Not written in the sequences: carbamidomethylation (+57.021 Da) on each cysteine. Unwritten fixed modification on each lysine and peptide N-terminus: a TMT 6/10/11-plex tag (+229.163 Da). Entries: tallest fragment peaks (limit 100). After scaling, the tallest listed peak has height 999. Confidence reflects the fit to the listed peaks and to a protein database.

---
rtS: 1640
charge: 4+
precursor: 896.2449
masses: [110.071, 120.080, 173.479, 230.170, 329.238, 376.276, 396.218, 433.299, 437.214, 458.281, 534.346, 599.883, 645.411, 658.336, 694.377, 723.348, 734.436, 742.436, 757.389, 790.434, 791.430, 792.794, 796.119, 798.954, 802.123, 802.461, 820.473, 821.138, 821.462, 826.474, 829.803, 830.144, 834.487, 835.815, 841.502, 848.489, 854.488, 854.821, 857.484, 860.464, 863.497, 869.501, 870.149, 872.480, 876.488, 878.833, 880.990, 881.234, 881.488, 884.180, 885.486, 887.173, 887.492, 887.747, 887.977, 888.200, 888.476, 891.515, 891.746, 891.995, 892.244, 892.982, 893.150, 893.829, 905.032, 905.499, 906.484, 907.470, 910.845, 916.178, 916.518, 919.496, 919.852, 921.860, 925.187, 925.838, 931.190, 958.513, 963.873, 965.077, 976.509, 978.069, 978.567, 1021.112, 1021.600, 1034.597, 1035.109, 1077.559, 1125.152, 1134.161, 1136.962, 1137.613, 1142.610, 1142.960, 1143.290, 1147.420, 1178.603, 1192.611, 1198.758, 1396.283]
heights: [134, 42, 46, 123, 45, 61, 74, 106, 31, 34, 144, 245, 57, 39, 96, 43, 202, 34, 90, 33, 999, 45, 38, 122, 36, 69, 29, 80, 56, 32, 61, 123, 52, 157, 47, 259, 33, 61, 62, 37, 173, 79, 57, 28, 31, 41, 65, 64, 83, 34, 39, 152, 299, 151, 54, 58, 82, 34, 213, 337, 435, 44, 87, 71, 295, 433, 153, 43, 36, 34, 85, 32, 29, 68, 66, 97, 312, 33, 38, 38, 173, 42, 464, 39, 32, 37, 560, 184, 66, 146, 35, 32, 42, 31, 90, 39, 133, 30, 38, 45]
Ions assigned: 376.276 = y1 | 433.299 = y2 | 534.346 = y3 | 694.377 = y4 | 791.430 = y5 | 396.218 = y5^2+ | 976.509 = y7 | 1077.559 = y8 | 1178.603 = y9 | 658.336 = y10^2+ | 757.389 = y12^2+ | 1192.611 = y20^2+ | 329.238 = b1 | 458.281 = b2 | 742.436 = b5 | 841.502 = b6 | 1198.758 = b7 | 599.883 = b7^2+ | 734.436 = b10^2+ | 798.954 = b11^2+ | 848.489 = b12^2+ | 905.032 = b13^2+ | 978.567 = b14^2+ | 1035.109 = b15^2+ | 1134.161 = b17^2+ | 802.123 = b18^3+ | 835.815 = b19^3+ | 869.501 = b20^3+ | 1396.283 = b22^2+ | 931.190 = b22^3+ | 1125.152 = b17-H2O^2+ | 891.746 = precursor-H2O^4+ | 891.995 = precursor-NH3^4+ | 437.214 = PTHT internal | 110.071 = immonium H | 120.080 = immonium F | 230.170 = intact tag | 802.461 = b18^3+ isotope | 892.244 = precursor-NH3^4+ isotope
Possible peptides:
- VEQGVVKPGDEVIFLPTHTTANPCTGK - firm
Monoisotopic mass: 3580.9532 Da; Stretches of unproven order: Q3-V5, P8-D10, P16-T17, A21-N22

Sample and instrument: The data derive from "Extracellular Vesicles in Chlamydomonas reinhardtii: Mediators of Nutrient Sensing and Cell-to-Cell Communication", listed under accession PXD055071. The sample was sourced from Chlamydomonas reinhardtii. Sample details: material: extracellular vesicles from culture medium. Protease: trypsin. MS2 spectra: HCD, acquired on Orbitrap Fusion.